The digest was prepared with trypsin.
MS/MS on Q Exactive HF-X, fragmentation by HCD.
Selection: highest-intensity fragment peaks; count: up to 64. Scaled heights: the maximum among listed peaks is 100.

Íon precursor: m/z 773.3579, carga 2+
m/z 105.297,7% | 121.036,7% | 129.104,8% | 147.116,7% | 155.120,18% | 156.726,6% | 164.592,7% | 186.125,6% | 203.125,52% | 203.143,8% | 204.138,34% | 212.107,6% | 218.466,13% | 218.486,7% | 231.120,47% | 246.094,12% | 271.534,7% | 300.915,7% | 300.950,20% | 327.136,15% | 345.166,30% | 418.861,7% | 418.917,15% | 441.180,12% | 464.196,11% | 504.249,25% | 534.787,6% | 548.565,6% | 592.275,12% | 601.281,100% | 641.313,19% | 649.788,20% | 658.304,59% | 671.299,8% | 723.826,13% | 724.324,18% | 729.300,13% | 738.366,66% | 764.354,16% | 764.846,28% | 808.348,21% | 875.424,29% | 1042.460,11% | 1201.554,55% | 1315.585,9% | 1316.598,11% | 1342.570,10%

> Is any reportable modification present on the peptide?
No, nothing to report.

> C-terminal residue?
Lysine, symbol K.

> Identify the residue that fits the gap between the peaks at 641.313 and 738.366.
The distance between the peaks is 97.053, which fits the residue mass of proline (P), 97.053.

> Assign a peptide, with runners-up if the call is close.
1. VMNPNDHPHGGGEGK	99%

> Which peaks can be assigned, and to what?
147.12,y1
204.14,y2
504.25,y6
641.31,y7
738.37,y8
875.42,y9
1201.55,y12
601.28,y12 2+
1315.59,y13
658.30,y13 2+
723.83,y14 2+
231.12,b2
345.17,b3
671.30,b6
808.35,b7
1042.46,b9
1342.57,b13
129.10,y1-H2O
186.13,y2-H2O
592.28,y12-H2O 2+
649.79,y13-NH3 2+
203.13,a2
764.35,parent-H2O 2+
764.85,parent-NH3 2+
212.11,internal-NP
246.09,internal-MN
327.14,internal-PND
441.18,internal-NPND
464.20,internal-PNDH
724.32,y14 2+ M+1
1316.60,y13 M+1

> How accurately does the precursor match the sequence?
The deviation from the calculated m/z of 773.3468 is +14.4 ppm.

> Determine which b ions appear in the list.
b2, b3, b6, b7, b9 and b13.

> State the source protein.
Large ribosomal subunit protein uL2 (rplB, A0AB35G078, Leuconostoc gelidum), residues 224 to 238 (not unique: other genes encoding it, 3).

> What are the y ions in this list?
y1, y2, y6, y7, y8, y9, y12, y13 and y14.